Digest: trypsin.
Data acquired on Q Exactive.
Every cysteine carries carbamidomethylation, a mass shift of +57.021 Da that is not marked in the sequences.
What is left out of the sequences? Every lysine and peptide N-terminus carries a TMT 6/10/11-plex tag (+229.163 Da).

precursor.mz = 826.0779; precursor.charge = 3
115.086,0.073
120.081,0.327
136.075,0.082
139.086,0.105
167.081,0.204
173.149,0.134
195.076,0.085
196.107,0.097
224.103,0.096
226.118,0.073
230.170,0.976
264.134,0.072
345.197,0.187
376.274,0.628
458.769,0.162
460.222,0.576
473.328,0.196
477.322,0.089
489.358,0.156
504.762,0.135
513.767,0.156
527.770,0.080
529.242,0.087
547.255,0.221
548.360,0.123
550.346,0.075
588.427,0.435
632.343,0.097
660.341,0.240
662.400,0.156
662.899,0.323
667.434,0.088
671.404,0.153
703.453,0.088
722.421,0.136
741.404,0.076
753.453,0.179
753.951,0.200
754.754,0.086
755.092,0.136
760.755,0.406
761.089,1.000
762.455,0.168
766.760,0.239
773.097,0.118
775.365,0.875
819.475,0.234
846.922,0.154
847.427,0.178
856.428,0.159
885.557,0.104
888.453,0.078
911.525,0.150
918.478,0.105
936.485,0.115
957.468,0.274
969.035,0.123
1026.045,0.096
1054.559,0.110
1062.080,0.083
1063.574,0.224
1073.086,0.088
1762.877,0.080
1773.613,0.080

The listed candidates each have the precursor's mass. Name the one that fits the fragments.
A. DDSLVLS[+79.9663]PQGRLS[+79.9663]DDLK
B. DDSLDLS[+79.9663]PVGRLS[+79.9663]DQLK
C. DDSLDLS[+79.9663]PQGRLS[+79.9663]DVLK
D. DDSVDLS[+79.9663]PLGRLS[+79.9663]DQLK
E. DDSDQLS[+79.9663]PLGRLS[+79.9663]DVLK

C (DDSLDLS[+79.9663]PQGRLS[+79.9663]DVLK).

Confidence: 0.99
Fragment matches:
- whole tag, 230.170
- b1, 345.197
- y1, 376.274
- b2, 460.222
- y2, 489.358
- b3-H2O, 529.242
- b3, 547.255
- y3, 588.427
- a4, 632.343
- b4, 660.341
- y10-H3PO4++, 662.400
- y4, 703.453
- b5, 775.365
- y6-H3PO4, 885.557
- b6, 888.453
- b7-H3PO4, 957.468